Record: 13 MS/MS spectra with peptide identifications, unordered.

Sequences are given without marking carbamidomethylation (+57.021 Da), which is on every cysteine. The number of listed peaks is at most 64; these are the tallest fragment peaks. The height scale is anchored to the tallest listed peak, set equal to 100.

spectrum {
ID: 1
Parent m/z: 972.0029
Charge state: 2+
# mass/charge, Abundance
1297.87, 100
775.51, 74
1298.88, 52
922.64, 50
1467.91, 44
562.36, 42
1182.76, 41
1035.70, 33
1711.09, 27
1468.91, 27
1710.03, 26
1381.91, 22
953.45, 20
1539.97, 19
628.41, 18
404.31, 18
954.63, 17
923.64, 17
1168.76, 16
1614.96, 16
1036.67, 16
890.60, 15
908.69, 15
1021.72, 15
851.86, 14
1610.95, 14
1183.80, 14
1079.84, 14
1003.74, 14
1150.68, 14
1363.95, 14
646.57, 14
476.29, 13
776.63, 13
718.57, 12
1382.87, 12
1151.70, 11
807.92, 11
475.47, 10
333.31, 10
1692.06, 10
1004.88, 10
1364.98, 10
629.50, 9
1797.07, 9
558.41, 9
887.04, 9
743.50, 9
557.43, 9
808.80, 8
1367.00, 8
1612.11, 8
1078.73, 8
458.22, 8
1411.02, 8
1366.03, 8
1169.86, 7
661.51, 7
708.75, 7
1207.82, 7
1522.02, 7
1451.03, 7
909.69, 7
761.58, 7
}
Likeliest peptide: GLASFGIDFLM[+15.9949]GGVSAAVSK
Estimated confidence: 99%
Bonds covered: 18 of 19
Annotated peaks:
- y3, 333.31
- y4, 404.31
- y5, 475.47
- b5, 476.29
- y6, 562.36
- b7, 646.57
- y7, 661.51
- y8, 718.57
- b8-H2O, 743.50
- b8, 761.58
- y9, 775.51
- y9 isotope, 776.63
- y17^2, 851.86
- y18^2, 887.04
- b9-H2O, 890.60
- b9, 908.69
- b9 isotope, 909.69
- y10, 922.64
- y10 isotope, 923.64
- b10-H2O, 1003.74
- b10-H2O isotope, 1004.88
- b10, 1021.72
- y11, 1035.70
- y11 isotope, 1036.67
- b11-H2O, 1150.68
- b11-H2O isotope, 1151.70
- b11, 1168.76
- b11 isotope, 1169.86
- y12, 1182.76
- y12 isotope, 1183.80
- b12-H2O, 1207.82
- y13, 1297.87
- y13 isotope, 1298.88
- b14, 1381.91
- b14 isotope, 1382.87
- y14, 1411.02
- y15, 1467.91
- b15, 1468.91
- b16-H2O, 1522.02
- b16, 1539.97
- b17, 1610.95
- b17 isotope, 1612.11
- y16, 1614.96
- b18-H2O, 1692.06
- b18, 1710.03
- b18 isotope, 1711.09
- b19, 1797.07

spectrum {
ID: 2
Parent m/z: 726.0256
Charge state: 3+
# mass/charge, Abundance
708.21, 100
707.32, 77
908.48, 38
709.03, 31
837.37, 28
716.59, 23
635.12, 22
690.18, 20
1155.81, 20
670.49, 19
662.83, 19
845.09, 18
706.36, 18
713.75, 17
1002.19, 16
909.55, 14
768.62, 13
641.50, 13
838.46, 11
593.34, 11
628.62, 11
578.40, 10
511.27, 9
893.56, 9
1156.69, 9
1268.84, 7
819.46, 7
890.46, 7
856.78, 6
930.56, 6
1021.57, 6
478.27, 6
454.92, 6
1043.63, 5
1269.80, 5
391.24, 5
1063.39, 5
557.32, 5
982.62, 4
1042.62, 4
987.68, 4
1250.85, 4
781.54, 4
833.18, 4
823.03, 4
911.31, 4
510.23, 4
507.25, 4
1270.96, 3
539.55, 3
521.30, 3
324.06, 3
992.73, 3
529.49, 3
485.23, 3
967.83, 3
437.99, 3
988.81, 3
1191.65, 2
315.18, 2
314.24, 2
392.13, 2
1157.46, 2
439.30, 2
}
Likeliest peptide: LSLVDLAGSEGLIAEDDSSER
Estimated confidence: 99%
Bonds covered: 11 of 20
Annotated peaks:
- b3, 314.24
- y3, 391.24
- y8^2, 454.92
- y4, 478.27
- y9^2, 511.27
- b12^2, 578.40
- y5, 593.34
- b13^2, 635.12
- b6, 641.50
- b14^2, 670.49
- y6, 708.21
- y6 isotope, 709.03
- y15^2, 768.62
- y7-H2O, 819.46
- y7, 837.37
- y7 isotope, 838.46
- y8-H2O, 890.46
- b18^2, 893.56
- y8, 908.48
- y8 isotope, 909.55
- y9, 1021.57
- b11, 1042.62
- b12, 1155.81
- b12 isotope, 1156.69
- y11, 1191.65
- b13-H2O, 1250.85
- b13, 1268.84
- b13 isotope, 1269.80

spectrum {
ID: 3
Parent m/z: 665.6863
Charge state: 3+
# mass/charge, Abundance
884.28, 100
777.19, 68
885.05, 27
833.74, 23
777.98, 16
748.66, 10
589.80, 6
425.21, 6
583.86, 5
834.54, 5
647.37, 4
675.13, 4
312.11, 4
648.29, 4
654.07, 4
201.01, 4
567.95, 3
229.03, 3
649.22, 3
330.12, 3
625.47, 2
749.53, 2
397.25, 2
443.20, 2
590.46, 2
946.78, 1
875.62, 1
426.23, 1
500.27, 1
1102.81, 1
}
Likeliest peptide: DITLGFVDLLRDDFVEK
Estimated confidence: 90%
Bonds covered: 7 of 16
Annotated peaks:
- a2, 201.01
- b2, 229.03
- b3-H2O, 312.11
- b3, 330.12
- b4-H2O, 425.21
- b4-H2O isotope, 426.23
- b4, 443.20
- b5, 500.27
- y9^2, 567.95
- y15^3, 589.80
- y10^2, 625.47
- b6, 647.37
- y11^2, 675.13
- y12^2, 748.66
- y13^2, 777.19
- y14^2, 833.74
- y15^2, 884.28

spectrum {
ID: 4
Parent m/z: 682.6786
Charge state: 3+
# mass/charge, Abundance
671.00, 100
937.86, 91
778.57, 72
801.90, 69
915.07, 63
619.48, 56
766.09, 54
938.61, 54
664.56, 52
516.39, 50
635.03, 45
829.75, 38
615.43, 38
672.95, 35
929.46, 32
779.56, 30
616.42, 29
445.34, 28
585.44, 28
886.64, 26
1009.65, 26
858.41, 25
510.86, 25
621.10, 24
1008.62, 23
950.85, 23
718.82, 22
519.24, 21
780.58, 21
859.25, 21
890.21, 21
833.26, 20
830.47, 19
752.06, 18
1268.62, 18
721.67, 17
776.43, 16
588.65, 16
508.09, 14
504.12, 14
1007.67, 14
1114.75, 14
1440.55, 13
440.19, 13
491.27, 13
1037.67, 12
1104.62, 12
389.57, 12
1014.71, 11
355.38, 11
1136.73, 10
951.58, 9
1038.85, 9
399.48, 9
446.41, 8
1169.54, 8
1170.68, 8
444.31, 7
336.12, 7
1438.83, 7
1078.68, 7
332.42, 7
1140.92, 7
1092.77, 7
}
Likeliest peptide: ATSESEKLYCVYVAIGQK
Estimated confidence: 99%
Bonds covered: 12 of 17
Annotated peaks:
- y3, 332.42
- y4, 445.34
- y4 isotope, 446.41
- y5, 516.39
- y9^2, 519.24
- b10^2, 585.44
- y6, 615.43
- b11^2, 635.03
- y12^2, 721.67
- b13^2, 766.09
- y7, 778.57
- y7 isotope, 779.56
- y14^2, 829.75
- b15^2, 858.41
- b16^2, 886.64
- y16^2, 937.86
- b17^2, 950.85
- b9, 1009.65
- y9, 1037.67
- y9 isotope, 1038.85
- b10, 1169.54
- b11, 1268.62

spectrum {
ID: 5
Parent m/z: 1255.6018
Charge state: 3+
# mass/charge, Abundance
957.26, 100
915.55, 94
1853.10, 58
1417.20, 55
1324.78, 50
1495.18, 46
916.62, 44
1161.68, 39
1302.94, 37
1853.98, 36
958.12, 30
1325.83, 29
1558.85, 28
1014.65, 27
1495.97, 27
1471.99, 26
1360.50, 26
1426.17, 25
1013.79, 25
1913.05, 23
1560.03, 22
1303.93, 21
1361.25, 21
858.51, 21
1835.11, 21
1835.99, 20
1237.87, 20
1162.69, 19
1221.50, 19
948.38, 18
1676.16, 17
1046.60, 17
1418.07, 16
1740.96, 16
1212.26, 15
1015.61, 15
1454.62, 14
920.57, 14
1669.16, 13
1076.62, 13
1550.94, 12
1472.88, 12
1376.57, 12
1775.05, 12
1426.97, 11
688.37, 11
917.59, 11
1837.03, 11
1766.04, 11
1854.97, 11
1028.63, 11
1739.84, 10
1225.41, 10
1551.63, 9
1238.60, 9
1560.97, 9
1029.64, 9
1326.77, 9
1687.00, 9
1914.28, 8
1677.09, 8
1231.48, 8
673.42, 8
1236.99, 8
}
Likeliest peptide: EGVESFQGVLDGKYDDLPEQSFYM[+15.9949]VGGIEEVIAK
Estimated confidence: 90%
Bonds covered: 14 of 33
Annotated peaks:
- b13^2, 673.42
- y6, 688.37
- y8, 858.51
- y9, 915.55
- y9 isotope, 916.62
- y17^2, 957.26
- y18^2, 1013.79
- y10, 1014.65
- y10 isotope, 1015.61
- b10-H2O, 1028.63
- b10-H2O isotope, 1029.64
- b10, 1046.60
- y11, 1161.68
- y11 isotope, 1162.69
- b22-H2O^2, 1212.26
- b22^2, 1221.50
- y23^2 or b23^2, 1302.94
- y12, 1324.78
- y12 isotope, 1325.83
- y24^2, 1360.50
- b24^2, 1376.57
- y27^2, 1495.18
- y14, 1558.85
- y14 isotope, 1560.03
- y30^2, 1676.16
- y15, 1687.00
- b16, 1739.84
- b17, 1853.10
- b17 isotope, 1853.98
- y17, 1913.05

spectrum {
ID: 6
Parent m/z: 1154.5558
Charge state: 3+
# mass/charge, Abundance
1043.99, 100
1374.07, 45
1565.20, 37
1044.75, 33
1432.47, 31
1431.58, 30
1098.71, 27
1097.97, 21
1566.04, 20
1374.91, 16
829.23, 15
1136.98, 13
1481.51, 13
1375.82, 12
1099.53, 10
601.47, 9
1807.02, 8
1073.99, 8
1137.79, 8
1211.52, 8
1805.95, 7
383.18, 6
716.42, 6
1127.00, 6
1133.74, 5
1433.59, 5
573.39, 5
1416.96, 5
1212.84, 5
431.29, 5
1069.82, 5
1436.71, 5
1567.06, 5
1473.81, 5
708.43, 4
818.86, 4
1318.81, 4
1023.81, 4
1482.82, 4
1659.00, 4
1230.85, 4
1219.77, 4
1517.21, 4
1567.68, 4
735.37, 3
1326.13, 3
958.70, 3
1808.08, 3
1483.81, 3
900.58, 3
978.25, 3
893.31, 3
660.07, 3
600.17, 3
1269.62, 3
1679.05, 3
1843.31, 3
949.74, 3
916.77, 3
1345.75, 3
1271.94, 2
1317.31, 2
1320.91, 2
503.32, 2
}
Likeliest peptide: GIYPAVDPLDSTSTM[+15.9949]LQPQIVGEEHYETAQR
Estimated confidence: 90%
Bonds covered: 10 of 30
Annotated peaks:
- b4, 431.29
- b6, 601.47
- y11^2, 660.07
- y14^2, 829.23
- y15^2, 893.31
- y16^2, 949.74
- y28^3, 1043.99
- y29^3, 1097.97
- y10, 1219.77
- y11, 1318.81
- y24^2, 1374.07
- y25^2 or y12, 1431.58
- y28^2, 1565.20
- b17, 1805.95
- b17 isotope, 1807.02

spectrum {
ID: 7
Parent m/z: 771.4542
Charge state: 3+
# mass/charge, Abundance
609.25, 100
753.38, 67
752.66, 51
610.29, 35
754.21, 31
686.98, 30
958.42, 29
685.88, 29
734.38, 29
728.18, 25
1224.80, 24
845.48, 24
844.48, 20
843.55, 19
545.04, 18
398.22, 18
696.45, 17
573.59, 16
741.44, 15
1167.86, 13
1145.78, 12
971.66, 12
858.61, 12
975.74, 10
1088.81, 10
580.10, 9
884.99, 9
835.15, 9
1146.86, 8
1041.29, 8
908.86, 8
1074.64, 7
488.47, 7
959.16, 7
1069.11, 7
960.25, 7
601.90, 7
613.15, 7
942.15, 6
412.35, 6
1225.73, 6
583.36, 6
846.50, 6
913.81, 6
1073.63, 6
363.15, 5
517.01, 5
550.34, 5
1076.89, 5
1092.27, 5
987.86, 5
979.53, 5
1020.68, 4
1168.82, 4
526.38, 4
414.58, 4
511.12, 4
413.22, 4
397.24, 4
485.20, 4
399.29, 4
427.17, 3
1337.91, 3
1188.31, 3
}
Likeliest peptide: KNLGHIAQIIGPVLDVVFPPGK
Estimated confidence: 99%
Bonds covered: 10 of 21
Annotated peaks:
- y4, 398.22
- y4 isotope, 399.29
- b9^2, 488.47
- b10^2, 545.04
- b5, 550.34
- b11^2, 573.59
- b14^2, 728.18
- b7, 734.38
- b16^2, 835.15
- b8-H2O, 844.48
- b8-NH3, 845.48
- b8-NH3 isotope, 846.50
- y8, 858.61
- b17^2, 884.99
- b18^2, 958.42
- y9, 971.66
- b9, 975.74
- b10, 1088.81
- b11, 1145.78
- b11 isotope, 1146.86
- y11, 1167.86
- y11 isotope, 1168.82
- y12, 1224.80
- y12 isotope, 1225.73
- y13, 1337.91

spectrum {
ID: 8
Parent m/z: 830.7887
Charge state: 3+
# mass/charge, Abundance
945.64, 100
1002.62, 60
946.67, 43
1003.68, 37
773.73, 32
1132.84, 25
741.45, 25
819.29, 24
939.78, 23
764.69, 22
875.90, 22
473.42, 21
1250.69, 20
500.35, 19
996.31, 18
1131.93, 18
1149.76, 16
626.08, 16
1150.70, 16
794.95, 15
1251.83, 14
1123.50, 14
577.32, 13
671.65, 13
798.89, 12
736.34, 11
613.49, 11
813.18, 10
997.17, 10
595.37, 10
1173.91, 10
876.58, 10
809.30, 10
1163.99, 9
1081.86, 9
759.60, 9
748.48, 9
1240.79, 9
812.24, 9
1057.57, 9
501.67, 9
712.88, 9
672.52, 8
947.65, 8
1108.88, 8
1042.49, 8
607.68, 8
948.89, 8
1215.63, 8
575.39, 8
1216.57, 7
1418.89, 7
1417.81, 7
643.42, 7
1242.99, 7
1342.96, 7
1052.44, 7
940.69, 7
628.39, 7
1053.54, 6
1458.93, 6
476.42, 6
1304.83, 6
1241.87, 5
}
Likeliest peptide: VETGILKPGM[+15.9949]VVTFGPTGLTTEVK
Estimated confidence: 98%
Bonds covered: 12 of 23
From protein: Elongation factor 1-alpha (D5086_0000054330, A0A4U5QQC1)
Annotated peaks:
- y9^2, 473.42
- y4, 476.42
- b5, 500.35
- y11^2, 575.39
- y5, 577.32
- b6-H2O, 595.37
- b6, 613.49
- y12^2, 626.08
- b13^2, 671.65
- b7, 741.45
- b15-H2O^2, 764.69
- b15^2, 773.73
- y15^2, 798.89
- b16-H2O^2, 813.18
- y17^2, 875.90
- y18^2, 939.78
- y9, 945.64
- y9 isotope, 946.67
- y19^2, 996.31
- y10, 1002.62
- y10 isotope, 1003.68
- b10, 1042.49
- y22^2, 1131.93
- y11, 1149.76
- b12, 1240.79
- b12 isotope, 1241.87
- y12, 1250.69
- y12 isotope, 1251.83

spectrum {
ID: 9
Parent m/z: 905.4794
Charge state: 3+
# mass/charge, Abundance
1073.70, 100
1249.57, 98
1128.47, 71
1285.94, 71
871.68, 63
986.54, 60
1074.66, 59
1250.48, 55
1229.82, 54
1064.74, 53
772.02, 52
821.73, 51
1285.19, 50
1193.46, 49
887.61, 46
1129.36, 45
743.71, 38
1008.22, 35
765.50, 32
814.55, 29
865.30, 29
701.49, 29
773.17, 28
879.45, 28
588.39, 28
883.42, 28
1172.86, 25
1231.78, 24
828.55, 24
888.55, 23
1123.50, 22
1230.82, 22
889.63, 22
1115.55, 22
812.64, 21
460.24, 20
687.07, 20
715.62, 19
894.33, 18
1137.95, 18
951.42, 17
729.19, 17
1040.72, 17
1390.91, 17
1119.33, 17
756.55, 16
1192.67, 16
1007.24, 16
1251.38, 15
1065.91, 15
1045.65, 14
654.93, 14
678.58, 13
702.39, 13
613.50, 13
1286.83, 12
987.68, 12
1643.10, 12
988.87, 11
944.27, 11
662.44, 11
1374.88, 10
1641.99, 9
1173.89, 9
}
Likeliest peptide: LAVSVQDDPGKDFLGVSDGLLQEIAK
Estimated confidence: 99%
Bonds covered: 15 of 25
Annotated peaks:
- y4, 460.24
- y5, 588.39
- b12^2, 613.50
- b13^2, 687.07
- y6, 701.49
- y6 isotope, 702.39
- b14^2, 743.71
- b15^2, 772.02
- b16-H2O^2, 812.64
- y7, 814.55
- b16^2, 821.73
- b8, 828.55
- b17^2, 865.30
- y8, 871.68
- y18^2, 944.27
- b19^2, 951.42
- y9, 986.54
- y9 isotope, 987.68
- y10, 1073.70
- y10 isotope, 1074.66
- b22-H2O^2, 1119.33
- y21^2, 1123.50
- b22^2, 1128.47
- y22^2 or y11, 1172.86
- b23^2, 1192.67
- y12, 1229.82
- y12 isotope, 1230.82
- b24^2, 1249.57
- b16, 1641.99
- b16 isotope, 1643.10

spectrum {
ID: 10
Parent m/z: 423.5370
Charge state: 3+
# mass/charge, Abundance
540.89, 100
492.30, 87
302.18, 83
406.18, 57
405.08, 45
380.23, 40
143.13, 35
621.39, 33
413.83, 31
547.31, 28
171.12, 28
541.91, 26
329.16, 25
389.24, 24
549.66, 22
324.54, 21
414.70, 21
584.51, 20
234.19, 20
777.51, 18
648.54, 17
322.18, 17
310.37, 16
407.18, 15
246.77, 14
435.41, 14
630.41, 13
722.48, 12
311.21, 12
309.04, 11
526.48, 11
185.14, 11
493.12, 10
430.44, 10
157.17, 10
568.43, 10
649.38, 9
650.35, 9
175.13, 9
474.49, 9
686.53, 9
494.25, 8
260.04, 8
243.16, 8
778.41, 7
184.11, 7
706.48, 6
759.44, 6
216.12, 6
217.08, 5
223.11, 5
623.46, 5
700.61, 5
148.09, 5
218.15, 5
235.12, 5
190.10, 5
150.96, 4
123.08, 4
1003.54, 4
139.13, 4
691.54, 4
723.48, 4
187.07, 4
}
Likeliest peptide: AVAM[+15.9949]SATEGLM[+15.9949]R
Estimated confidence: 99%
Bonds covered: 7 of 11
From protein: ATP synthase subunit beta, chloroplastic (atpB, A0A0N9PVA6)
Annotated peaks:
- a2, 143.13
- y1-H2O, 157.17
- b2, 171.12
- y1, 175.13
- y4^2, 246.77
- y2, 322.18
- b8-H2O^2, 380.23
- b4 or b8^2, 389.24
- y3, 435.41
- b10^2, 474.49
- y4, 492.30
- y4 isotope, 493.12
- y10-H2O^2, 540.89
- b6, 547.31
- y10^2, 549.66
- y5, 621.39
- y6, 722.48
- y6 isotope, 723.48
- b8-H2O, 759.44
- b8, 777.51
- b8 isotope, 778.41

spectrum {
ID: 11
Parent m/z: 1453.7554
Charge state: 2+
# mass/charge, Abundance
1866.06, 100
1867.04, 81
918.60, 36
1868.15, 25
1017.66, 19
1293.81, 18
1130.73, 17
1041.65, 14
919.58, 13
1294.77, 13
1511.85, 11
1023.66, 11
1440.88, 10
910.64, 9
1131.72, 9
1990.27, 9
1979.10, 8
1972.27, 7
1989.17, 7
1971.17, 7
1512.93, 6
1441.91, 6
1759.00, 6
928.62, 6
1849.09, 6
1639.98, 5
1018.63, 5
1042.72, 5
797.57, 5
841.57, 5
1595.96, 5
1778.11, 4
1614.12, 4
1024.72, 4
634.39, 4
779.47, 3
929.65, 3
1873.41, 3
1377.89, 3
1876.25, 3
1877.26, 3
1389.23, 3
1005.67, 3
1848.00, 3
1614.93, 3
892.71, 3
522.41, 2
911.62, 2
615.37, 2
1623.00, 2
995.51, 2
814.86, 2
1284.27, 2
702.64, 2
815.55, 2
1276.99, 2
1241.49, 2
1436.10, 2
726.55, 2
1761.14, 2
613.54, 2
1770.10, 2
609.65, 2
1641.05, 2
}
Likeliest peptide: LILSGELDSLPEQAFYLVGNIDEATAK
Estimated confidence: 99%
Bonds covered: 14 of 26
Annotated peaks:
- b6, 613.54
- y6, 634.39
- b7, 726.55
- b8, 841.57
- b9-H2O, 910.64
- y9, 918.60
- y9 isotope, 919.58
- b9, 928.62
- b9 isotope, 929.65
- y10, 1017.66
- y10 isotope, 1018.63
- b10-H2O, 1023.66
- b10-H2O isotope, 1024.72
- b10, 1041.65
- b10 isotope, 1042.72
- y11, 1130.73
- y11 isotope, 1131.72
- y24^2, 1284.27
- y12, 1293.81
- y12 isotope, 1294.77
- b13-H2O, 1377.89
- y13, 1440.88
- y13 isotope, 1441.91
- y14, 1511.85
- y14 isotope, 1512.93
- b15-H2O, 1595.96
- y15-NH3, 1623.00
- y15, 1639.98
- y15 isotope, 1641.05
- b16-H2O, 1759.00
- y17-H2O, 1848.00
- y17-NH3, 1849.09
- y17, 1866.06
- y17 isotope, 1867.04
- b18-H2O, 1971.17
- y18, 1979.10
- b18, 1989.17
- b18 isotope, 1990.27

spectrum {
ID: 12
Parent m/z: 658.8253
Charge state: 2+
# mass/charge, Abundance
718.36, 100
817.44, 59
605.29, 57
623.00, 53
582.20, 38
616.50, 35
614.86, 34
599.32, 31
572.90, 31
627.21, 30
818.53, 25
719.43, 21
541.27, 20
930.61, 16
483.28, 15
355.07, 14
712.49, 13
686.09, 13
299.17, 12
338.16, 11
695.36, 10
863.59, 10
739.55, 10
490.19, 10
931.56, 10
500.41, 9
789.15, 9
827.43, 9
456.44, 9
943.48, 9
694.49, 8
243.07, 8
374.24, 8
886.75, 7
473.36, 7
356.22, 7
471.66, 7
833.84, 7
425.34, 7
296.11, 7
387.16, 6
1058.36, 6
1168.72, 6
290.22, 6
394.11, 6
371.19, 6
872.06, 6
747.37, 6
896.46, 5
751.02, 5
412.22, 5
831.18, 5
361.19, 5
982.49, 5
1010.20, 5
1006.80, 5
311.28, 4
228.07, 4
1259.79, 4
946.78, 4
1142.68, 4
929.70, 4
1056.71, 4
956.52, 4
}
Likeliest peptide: GSNQLVLDEADR
Estimated confidence: 99%
Bonds covered: 9 of 11
From protein: T-complex protein 1 subunit delta (D5086_0000234720, A0A4U5P2G2)
Annotated peaks:
- y2, 290.22
- y3, 361.19
- b4, 387.16
- b5-NH3, 483.28
- y4, 490.19
- b5, 500.41
- b6, 599.32
- y5, 605.29
- b7-H2O, 694.49
- b7-NH3, 695.36
- b7, 712.49
- y6, 718.36
- y6 isotope, 719.43
- y7, 817.44
- y7 isotope, 818.53
- b8, 827.43
- y8, 930.61
- y8 isotope, 931.56
- b9, 956.52
- b11, 1142.68
- y11, 1259.79

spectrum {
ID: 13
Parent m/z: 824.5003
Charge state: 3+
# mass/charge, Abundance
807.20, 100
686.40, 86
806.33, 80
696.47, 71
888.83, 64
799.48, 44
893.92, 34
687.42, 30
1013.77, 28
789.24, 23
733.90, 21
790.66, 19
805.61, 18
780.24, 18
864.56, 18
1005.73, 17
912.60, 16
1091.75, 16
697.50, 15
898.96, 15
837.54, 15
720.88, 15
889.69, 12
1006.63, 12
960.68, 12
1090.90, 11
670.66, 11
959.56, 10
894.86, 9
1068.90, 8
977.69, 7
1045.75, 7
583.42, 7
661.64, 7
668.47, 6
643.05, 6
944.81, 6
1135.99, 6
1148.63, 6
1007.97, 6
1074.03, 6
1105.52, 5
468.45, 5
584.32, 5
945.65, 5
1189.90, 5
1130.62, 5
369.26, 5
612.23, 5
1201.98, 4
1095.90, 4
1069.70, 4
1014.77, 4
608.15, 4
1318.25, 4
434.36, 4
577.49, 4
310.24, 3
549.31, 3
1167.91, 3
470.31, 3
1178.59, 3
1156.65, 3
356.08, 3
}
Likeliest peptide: IVQELLPVLPGISVTILPEVVSR
Estimated confidence: 90%
Bonds covered: 9 of 22
Annotated peaks:
- b4, 470.31
- b5, 583.42
- y6, 686.40
- y6 isotope, 687.42
- b6, 696.47
- b6 isotope, 697.50
- y14^2, 733.90
- y15^2, 790.66
- y7, 799.48
- a8, 864.56
- y17^2, 888.83
- b17^2, 893.92
- y8, 912.60
- a9, 977.69
- b9, 1005.73
- y9, 1013.77
- y9 isotope, 1014.77

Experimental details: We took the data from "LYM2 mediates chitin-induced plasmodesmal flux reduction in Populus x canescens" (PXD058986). Taxonomy: Populus tremula x Populus alba. Digestion: trypsin. Acquisition was done on LTQ Orbitrap Velos. Fragment masses are of low resolution, good to about 0.5 m/z.